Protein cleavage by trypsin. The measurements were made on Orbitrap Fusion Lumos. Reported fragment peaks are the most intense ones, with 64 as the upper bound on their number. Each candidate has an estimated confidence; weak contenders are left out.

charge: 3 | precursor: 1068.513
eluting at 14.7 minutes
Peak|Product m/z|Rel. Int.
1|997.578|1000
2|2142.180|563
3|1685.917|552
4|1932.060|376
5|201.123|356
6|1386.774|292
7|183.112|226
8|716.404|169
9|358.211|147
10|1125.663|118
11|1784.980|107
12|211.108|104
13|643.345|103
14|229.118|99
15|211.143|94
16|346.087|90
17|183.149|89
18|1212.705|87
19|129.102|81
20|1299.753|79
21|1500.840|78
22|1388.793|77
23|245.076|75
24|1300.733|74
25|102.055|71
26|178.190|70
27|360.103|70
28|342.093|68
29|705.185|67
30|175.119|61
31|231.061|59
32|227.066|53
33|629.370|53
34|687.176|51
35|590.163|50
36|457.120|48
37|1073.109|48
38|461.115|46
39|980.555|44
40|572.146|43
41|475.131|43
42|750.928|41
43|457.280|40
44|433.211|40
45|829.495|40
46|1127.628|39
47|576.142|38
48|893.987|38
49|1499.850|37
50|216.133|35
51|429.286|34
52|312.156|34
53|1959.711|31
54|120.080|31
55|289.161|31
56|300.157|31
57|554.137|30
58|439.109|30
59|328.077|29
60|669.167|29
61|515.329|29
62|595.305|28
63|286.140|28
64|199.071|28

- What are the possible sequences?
  1) EVEDDDDDEPIFVGEISSSKPAISNILNR (prob. 99%)

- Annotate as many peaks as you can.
  102.055 a(1)+, 120.080 immonium F, 175.119 y(1)+, 183.149 internal PI-CO, 201.123 a(2)+, 211.108 b(2)-H2O+, 211.143 internal PI, 216.133 internal SK, 227.066 internal ED-H2O, 229.118 b(2)+, 231.061 internal DD, 245.076 internal ED, 286.140 internal VGE, 289.161 y(2)+, 300.157 internal GEI, 342.093 internal EDD-H2O, 346.087 internal DDD, 358.211 internal PIF, 360.103 internal EDD, 433.211 internal FVGE, 457.280 internal PIFV, 461.115 internal DDDD, 475.131 internal EDDD, 515.329 y(4)+, 629.370 y(5)+, 643.345 internal PIFVGE, 716.404 y(6)+, 829.495 y(7)+, 980.555 y(9)-NH3+, 997.578 y(9)+, 1125.663 y(10)+, 1212.705 y(11)+, 1299.753 y(12)+, 1386.774 y(13)+, 1499.850 y(14)+, 1685.917 y(16)+, 1784.980 y(17)+, 1932.060 y(18)+, 2142.180 y(20)+

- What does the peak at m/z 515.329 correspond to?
  At m/z 515.329 the ion is y(4)+, which denotes the last 4 residues (ILNR), charge 1+.

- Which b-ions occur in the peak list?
  b2.

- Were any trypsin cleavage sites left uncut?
  Missed cleavages: none.